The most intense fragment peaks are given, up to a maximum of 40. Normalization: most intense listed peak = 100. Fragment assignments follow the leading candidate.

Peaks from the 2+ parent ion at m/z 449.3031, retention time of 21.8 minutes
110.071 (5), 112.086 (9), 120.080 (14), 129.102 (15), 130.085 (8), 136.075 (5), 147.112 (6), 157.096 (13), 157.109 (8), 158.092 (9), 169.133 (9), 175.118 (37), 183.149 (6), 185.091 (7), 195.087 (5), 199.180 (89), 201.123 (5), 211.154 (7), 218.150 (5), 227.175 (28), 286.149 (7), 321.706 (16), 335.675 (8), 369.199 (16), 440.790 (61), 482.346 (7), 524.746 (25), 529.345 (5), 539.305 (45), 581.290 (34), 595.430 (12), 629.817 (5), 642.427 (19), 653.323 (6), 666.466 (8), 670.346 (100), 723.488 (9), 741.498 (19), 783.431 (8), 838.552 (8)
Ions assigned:
  112.086 Imm-R-NH3
  157.109 y1-H2O
  158.092 y1-NH3
  175.118 y1
  286.149 y3-NH3
  440.790 prec-NH3^2+
  482.346 b4
  529.345 y5
  595.430 b5
  642.427 y6
  666.466 b6
  723.488 b7
  741.498 y7
Proposed peptides:
1. RVLLLAGR (confidence 99%)
Molecular formula: C40H76N14O9 | Theoretical neutral mass: 896.5920 Da | Precursor error: -0.4 ppm | Intensity explained: 30% | Bonds covered: 7 of 7 | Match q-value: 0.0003 | Organism: Homo sapiens | Neutral mass: 896.592 Da
Probable second peptide in the scan: LIMGIGHR (2+), giving b2 227.175, y3 369.199, y5 539.305, y6 670.346, y7 783.431

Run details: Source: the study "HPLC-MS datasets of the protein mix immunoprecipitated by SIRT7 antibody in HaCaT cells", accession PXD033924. The sample derives from Homo sapiens. Sample details: strain: HaCaT; material: keratinocyte cell lysate; medium: DMEM with 10% fetal bovine serum. Protein cleavage by trypsin. Peptides were fragmented with HCD and the spectra were recorded on Orbitrap Fusion.